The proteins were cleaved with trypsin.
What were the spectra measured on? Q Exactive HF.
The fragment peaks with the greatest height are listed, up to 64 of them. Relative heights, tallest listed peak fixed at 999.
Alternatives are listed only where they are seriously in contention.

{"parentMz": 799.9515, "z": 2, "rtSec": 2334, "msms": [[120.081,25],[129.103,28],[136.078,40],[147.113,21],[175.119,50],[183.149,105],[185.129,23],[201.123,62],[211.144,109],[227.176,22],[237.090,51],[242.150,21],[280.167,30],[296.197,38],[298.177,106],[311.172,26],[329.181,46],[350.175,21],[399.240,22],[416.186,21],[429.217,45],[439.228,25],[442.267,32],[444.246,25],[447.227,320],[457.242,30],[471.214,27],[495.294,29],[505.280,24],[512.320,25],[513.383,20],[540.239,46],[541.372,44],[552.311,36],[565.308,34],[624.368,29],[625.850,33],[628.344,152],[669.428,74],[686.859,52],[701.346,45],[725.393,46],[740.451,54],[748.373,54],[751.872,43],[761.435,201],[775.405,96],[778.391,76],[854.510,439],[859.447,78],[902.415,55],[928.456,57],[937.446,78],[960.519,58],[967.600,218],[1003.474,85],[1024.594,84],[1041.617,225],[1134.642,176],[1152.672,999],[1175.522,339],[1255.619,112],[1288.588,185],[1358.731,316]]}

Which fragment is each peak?
237.090: y2 +SM, 350.175: y3 +L, 447.227: y4 +P, 541.372: b5, 669.428: b7 +GA, 854.510: b10 +AGG, 967.600: b11 +I, 1152.672: b13 +GQ, 429.217: y4-H2O, 211.144: b2-NH3, 201.123: int. VT, 242.150: int. LGA, 280.167: int. PLS-H2O, 298.177: int. PLS

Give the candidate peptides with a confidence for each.
KVTVLGAAGGIGQPLSM
Reliability: 99%

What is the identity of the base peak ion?
At m/z 1152.672 the ion is b13, which denotes the first 13 residues (KVTVLGAAGGIGQ), charge 1+.

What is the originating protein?
Malate dehydrogenase (PPAR00522_LOCUS17819, A0A6U0Y689, Polytomella parva), residues 26 to 42.